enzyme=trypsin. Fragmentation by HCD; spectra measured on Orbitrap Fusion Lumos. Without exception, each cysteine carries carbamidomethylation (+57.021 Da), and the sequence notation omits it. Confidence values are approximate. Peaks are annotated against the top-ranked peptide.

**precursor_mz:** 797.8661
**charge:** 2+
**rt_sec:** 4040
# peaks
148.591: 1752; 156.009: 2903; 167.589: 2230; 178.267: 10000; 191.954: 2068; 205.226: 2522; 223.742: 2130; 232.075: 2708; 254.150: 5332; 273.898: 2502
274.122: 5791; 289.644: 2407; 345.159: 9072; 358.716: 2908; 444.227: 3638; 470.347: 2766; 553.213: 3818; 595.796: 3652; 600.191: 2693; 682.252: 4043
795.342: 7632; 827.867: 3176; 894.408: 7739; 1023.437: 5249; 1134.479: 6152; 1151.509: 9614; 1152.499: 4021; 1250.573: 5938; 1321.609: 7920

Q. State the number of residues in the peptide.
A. A total of 13 residues.

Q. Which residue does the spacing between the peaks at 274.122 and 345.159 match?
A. The gap is 71.037, which matches alanine (A), residue mass 71.037.

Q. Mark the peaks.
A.
553.213 y4
682.252 y5 +E
795.342 y6 +I
894.408 y7 +V
1023.437 y8 +E
1151.509 y9 +Q
1250.573 y10 +V
1321.609 y11 +A
274.122 b2 +IC
345.159 b3 +A
444.227 b4 +V
1134.479 y9-17
232.075 int CA

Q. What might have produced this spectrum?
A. ICAVQEVIEDCMK
ID confidence: very strong, 99%

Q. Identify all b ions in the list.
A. b2, b3 and b4.